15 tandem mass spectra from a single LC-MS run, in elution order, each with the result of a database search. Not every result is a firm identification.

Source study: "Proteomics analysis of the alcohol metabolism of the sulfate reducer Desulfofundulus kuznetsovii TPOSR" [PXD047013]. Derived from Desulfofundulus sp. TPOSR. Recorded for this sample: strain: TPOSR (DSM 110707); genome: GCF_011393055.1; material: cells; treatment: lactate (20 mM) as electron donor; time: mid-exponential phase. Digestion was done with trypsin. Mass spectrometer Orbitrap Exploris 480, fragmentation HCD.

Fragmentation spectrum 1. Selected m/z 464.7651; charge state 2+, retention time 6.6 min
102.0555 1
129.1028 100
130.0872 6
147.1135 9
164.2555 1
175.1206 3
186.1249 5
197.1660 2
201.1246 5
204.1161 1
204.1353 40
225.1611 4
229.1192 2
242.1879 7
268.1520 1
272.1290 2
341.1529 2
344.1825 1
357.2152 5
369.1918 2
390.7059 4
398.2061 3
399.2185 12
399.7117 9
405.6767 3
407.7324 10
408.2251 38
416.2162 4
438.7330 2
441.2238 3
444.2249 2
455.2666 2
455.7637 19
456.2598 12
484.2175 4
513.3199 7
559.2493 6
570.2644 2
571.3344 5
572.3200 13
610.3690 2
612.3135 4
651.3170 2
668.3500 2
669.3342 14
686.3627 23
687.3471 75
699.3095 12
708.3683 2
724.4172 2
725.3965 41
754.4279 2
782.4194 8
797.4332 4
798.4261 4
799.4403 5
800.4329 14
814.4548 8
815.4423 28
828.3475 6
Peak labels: y1-H2O 129.1028, y1-NH3 130.0872, y1 147.1135, y2-H2O 186.1249, y2 204.1353, b2-NH3 225.1611, b2 242.1879, b3 357.2152, internal DRP 369.1918, y4-H2O 398.2061, y7-H2O 2+ 399.2185, y7-NH3 2+ 399.7117, y7 2+ 408.2251, y4 416.2162, p-H2O 2+ 455.7637, internal DRPN[Deamidated] 484.2175, b4 513.3199, y5 572.3200, b5 610.3690, y6-H2O 669.3342, y6 687.3471, b6-NH3 708.3683, b6 725.3965, a7 754.4279, b7 782.4194, y7-H2O 797.4332, y7 815.4423
Call: LKDRPN[Deamidated]GK [near certain, 99%]
Chemical formula: C39H69N13O13
Explained intensity: 75%
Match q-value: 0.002

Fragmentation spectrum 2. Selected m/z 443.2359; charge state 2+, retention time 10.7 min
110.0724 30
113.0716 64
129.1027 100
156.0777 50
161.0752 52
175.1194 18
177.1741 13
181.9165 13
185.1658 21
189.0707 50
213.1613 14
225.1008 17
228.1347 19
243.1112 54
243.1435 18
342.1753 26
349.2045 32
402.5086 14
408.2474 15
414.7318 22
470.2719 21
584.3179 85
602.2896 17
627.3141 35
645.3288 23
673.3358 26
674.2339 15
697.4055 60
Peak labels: immonium H 110.0724, y1 156.0777, a2 161.0752, b2 189.0707, y2-H2O 225.1008, internal IN 228.1347, y2 243.1112, y3 342.1753, y6 2+ 349.2045, y7 2+ 414.7318, y4 470.2719, y5 584.3179, y6 697.4055
Call: GMINKVSH [near certain, 99%]
Chemical formula: C37H64N12O11S
Explained intensity: 56%
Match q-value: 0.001
Cleavage: one end was not made by the enzyme

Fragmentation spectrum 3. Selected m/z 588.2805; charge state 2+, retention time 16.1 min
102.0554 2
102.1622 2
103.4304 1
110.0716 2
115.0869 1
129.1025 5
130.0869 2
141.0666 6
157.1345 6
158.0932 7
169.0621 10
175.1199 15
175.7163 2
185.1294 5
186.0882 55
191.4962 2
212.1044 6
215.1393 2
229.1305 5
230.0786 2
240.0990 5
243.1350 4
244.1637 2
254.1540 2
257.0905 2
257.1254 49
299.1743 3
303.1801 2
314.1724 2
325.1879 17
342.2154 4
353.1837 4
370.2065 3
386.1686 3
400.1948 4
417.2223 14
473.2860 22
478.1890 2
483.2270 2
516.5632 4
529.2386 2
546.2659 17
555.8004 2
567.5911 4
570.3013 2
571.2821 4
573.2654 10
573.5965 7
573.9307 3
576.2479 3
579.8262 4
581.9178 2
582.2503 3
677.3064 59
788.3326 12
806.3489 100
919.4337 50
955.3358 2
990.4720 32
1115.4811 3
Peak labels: none made
Call: none found

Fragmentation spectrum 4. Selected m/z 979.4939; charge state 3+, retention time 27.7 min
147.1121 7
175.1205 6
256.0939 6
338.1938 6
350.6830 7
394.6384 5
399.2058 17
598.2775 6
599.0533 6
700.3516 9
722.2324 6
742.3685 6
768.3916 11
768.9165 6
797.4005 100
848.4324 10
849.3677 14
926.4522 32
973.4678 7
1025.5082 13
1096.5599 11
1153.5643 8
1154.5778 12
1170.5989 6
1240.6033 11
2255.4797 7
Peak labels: y1 175.1205, y6 2+ 350.6830, y7 2+ 399.2058, y6 700.3516, b15-H2O 2+ 768.3916, y7 797.4005, b17 2+ 848.4324, y8 926.4522, p-NH3 3+ 973.4678, y9 1025.5082, y10 1096.5599, y11 1153.5643, y11 isotope 1154.5778, y12 1240.6033
Call: IAEGIDRPVEIN[Deamidated]GTSAASGAVEPPPAMER with an M+1 precursor [very likely, 90%]
Chemical formula: C124H203N35O45S
Explained intensity: 76%

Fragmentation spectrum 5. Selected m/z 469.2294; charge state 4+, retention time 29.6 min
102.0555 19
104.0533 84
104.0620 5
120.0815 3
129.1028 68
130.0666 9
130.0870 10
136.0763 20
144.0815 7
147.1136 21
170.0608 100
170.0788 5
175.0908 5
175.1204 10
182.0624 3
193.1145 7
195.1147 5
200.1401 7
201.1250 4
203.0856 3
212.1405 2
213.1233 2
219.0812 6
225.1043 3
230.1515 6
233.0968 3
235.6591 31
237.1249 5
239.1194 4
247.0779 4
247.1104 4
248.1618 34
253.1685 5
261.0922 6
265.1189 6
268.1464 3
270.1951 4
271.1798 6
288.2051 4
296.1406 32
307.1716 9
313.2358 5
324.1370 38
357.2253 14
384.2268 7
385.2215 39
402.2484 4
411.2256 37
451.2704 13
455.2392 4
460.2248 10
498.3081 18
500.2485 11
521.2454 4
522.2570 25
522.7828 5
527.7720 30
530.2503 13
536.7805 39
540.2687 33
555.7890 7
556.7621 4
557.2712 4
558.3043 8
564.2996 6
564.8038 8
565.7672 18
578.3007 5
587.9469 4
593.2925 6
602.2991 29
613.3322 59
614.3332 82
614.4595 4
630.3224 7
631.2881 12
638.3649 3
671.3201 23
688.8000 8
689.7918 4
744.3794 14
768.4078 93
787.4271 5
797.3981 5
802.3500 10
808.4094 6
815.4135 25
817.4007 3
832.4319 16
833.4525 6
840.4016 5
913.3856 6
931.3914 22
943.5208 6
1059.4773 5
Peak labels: none made
Call: no peptide assigned

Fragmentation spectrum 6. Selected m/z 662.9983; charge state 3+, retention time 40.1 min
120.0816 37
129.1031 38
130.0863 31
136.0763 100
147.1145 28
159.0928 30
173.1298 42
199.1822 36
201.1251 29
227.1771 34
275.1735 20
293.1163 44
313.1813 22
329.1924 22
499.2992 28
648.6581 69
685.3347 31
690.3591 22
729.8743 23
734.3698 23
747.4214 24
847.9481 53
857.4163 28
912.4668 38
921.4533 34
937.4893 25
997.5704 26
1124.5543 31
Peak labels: y1-H2O 129.1031, y1-NH3 130.0863, immonium Y 136.0763, y1 147.1145, internal LL-CO 199.1822, y2-NH3 201.1251, internal LL 227.1771, y3 275.1735, b2 293.1163, b11 2+ 685.3347, b6 734.3698, y15 2+ 847.9481, y16 2+ 912.4668
Call: YEVQTLLEQVKDLDGAK with a calcium ion in place of two protons (+37.947 Da); the site is not settled [toss-up, 40%] or another sequence or form [toss-up, 60%]

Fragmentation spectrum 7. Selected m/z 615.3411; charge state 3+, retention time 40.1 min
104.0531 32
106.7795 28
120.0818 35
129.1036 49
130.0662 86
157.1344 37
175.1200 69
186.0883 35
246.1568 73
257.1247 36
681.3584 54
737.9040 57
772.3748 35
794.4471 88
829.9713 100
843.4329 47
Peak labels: none made
Call: unassigned

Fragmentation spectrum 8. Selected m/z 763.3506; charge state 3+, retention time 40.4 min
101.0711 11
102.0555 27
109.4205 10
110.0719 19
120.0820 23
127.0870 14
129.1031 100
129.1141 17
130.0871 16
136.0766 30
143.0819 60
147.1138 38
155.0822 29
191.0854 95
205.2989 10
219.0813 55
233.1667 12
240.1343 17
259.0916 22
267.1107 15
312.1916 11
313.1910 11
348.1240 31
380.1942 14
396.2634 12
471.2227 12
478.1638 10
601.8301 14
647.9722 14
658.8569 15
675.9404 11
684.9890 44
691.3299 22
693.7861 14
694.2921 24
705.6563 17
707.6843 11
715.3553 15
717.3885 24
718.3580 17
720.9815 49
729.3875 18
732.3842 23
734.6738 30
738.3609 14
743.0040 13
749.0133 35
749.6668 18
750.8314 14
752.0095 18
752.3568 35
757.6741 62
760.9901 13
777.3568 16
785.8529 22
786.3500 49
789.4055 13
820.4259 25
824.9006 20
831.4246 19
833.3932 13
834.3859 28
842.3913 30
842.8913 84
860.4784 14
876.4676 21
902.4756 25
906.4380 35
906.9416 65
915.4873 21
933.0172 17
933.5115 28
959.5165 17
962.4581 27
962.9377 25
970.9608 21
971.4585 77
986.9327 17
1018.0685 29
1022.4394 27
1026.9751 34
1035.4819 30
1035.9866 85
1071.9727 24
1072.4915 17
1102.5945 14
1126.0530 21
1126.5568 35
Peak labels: immonium E 102.0555, y1-H2O 129.1031, y1-NH3 130.0871, y1 147.1138, a2 191.0854, b2 219.0813, b3 348.1240, b12 2+ 693.7861, b12 2+ isotope 694.2921, p-NH3 3+ 757.6741, y16 2+ 785.8529, y17-H2O 2+ 833.3932, y17 2+ 842.3913, y10 902.4756, y18 2+ 906.4380, y18 2+ isotope 906.9416, y19-NH3 2+ 962.4581, y19 2+ 970.9608, y20-NH3 2+ 1026.9751, y20 2+ 1035.4819
Call: SMEEKLAAEIMDAANNTGGAVK plus a calcium ion in place of two protons (+37.947 Da), site not determined [toss-up, 40%] or another sequence or form [toss-up, 60%]

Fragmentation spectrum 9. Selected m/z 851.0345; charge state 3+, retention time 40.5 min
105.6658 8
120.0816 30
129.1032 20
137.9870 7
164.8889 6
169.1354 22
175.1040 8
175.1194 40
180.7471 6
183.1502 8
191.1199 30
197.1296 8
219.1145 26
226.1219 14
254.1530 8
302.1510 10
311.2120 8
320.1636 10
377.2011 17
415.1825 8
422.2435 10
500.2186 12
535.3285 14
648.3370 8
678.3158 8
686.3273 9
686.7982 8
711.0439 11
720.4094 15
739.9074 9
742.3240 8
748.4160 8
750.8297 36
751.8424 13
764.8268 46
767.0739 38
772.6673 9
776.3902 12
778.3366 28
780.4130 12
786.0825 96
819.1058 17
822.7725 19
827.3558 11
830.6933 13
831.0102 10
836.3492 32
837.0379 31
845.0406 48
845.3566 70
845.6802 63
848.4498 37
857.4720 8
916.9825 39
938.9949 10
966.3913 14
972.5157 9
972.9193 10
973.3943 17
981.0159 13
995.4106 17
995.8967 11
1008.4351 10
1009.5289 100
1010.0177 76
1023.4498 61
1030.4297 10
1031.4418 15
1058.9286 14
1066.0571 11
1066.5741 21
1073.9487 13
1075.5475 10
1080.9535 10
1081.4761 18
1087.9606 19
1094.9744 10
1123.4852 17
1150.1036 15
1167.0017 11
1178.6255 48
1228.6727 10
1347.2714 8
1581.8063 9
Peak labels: immonium F 120.0816, y1 175.1194, a2 191.1199, b2 219.1145, internal AGP 226.1219, b3-H2O 302.1510, b3 320.1636, y3 377.2011, y7-NH3 778.3366, y23 3+ 827.3558, p-H2O 3+ 845.0406, p-NH3 3+ 845.3566, y17 2+ 966.3913, y9 1023.4498, y19 2+ 1030.4297, y20 2+ 1080.9535, y22 2+ 1167.0017
Call: AFTATAGPGNTLMQEPMSMAEAMR with a calcium ion in place of two protons (+37.947 Da); the site is not settled [toss-up, 40%] or another sequence or form [toss-up, 60%]

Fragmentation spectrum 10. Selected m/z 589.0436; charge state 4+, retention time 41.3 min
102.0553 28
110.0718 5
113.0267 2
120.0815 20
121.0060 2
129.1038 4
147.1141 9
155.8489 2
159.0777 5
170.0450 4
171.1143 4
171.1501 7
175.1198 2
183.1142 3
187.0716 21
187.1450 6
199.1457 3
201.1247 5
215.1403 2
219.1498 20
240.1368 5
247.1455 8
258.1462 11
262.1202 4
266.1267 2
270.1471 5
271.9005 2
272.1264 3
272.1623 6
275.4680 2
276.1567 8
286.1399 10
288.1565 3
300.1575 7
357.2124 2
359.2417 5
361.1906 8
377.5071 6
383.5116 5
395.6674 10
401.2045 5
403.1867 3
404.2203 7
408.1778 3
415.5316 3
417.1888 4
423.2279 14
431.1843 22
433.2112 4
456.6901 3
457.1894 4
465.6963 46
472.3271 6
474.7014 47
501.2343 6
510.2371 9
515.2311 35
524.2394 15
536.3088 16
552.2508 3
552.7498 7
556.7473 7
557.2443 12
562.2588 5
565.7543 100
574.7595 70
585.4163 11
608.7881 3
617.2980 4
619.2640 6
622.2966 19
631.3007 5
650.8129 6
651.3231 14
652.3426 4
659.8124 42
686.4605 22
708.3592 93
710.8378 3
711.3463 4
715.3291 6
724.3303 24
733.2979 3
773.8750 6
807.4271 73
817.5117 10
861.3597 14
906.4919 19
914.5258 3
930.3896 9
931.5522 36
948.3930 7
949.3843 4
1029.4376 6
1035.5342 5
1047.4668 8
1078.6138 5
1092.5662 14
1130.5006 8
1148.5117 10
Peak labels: none made
Call: no reliable match

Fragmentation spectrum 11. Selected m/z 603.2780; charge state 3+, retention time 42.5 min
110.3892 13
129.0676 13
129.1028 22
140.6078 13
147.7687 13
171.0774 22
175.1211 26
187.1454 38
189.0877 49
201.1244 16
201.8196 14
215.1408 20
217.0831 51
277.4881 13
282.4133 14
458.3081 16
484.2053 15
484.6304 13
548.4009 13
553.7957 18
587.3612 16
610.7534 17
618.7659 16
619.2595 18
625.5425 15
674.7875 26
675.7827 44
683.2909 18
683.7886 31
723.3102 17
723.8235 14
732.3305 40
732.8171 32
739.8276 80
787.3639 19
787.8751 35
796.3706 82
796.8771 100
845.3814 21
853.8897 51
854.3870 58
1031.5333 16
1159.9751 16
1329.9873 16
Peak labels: none made
Call: not identified

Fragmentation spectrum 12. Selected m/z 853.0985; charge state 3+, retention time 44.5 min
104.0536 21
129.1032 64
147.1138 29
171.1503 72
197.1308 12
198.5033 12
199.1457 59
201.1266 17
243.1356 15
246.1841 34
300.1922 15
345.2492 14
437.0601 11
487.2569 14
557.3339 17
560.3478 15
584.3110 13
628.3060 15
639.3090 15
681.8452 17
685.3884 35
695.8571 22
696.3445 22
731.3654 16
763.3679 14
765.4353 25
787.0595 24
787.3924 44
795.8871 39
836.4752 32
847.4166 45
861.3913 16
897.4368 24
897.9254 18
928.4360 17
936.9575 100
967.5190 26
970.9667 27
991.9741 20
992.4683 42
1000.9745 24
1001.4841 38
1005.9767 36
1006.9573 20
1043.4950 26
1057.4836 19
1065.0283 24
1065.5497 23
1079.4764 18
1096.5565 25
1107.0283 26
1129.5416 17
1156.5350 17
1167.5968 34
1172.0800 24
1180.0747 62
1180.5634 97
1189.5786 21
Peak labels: immonium M 104.0536, y1-H2O 129.1032, y1 147.1138, a2 171.1503, b2 199.1457, internal VT 201.1266, y2 246.1841, b3 300.1922, y3 345.2492, internal TEKQ 487.2569, b5 557.3339, y11 2+ 584.3110, b11 2+ 639.3090, b6 685.3884, b12 2+ 695.8571, y13-NH3 2+ 696.3445, b13 2+ 731.3654, y7 765.4353, b14 2+ 795.8871, y8 836.4752, p-NH3 3+ 847.4166, b15 2+ 861.3913, y17-NH3 2+ 928.4360, y17 2+ 936.9575, y9 967.5190, y18-H2O 2+ 991.9741, y18-NH3 2+ 992.4683, y18 2+ 1000.9745, y18 2+ isotope 1001.4841, b18 2+ 1005.9767, y19 2+ 1065.0283, y10 1096.5565, b20 2+ 1107.0283, y20 2+ 1129.5416, b21 2+ 1156.5350, y11 1167.5968, y21 2+ 1180.0747
Call: VVTEKQPSEEQLAEMAFAMAVVK with a sodium ion in place of a proton (+21.982 Da) (unlocalised) [very likely, 90%]

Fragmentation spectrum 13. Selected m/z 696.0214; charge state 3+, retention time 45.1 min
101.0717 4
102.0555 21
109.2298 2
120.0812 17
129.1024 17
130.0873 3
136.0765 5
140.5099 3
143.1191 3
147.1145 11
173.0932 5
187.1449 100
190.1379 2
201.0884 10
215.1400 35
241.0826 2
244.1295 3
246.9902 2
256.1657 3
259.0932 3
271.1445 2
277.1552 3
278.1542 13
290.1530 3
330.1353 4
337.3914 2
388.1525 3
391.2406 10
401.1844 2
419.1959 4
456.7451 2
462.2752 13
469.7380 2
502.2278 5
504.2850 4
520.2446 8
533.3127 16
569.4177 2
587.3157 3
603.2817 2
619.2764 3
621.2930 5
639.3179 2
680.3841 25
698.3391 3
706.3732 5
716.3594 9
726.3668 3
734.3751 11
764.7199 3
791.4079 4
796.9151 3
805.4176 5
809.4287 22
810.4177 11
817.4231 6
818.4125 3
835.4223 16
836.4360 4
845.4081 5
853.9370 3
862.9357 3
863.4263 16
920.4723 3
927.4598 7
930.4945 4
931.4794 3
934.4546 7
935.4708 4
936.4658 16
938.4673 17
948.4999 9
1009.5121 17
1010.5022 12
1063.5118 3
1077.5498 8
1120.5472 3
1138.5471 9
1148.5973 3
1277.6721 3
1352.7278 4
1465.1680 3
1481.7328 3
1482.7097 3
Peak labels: none made
Call: no peptide assigned

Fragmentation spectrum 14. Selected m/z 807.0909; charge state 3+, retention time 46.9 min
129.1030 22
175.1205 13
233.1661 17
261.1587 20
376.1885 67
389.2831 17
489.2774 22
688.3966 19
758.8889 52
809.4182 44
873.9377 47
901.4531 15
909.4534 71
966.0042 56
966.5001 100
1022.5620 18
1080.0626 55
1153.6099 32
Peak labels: y1 175.1205, a2 233.1661, b2 261.1587, b3 376.1885, b4 489.2774, y6 688.3966, y15 2+ 758.8889, y16 2+ 809.4182, y17 2+ 873.9377, y18 2+ 909.4534, y19 2+ 966.0042, y19 2+ isotope 966.5001, y21 2+ 1080.0626
Call: IFDILAETPPGAGGEIQLTDALR with a sodium ion in place of a proton (+21.982 Da); the site is not settled [toss-up, 40%] or another sequence or form [toss-up, 60%]

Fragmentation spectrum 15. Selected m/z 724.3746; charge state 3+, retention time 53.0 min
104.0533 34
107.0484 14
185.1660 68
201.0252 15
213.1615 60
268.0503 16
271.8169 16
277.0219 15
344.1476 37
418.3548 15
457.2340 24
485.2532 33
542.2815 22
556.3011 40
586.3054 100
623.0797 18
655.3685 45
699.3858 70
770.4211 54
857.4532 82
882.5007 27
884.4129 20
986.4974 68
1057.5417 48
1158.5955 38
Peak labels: immonium M 104.0533, a2 185.1660, b2 213.1615, internal VED 344.1476, b4 457.2340, b5 556.3011, y4 586.3054, b6 655.3685, y5 699.3858, y6 770.4211, y7 857.4532, b9 882.5007, y8 986.4974, y9 1057.5417, y10 1158.5955
Call: LVEDVVVGAMTAESALSYFR[Methyl] [toss-up, 60%] or another sequence or form [toss-up, 40%]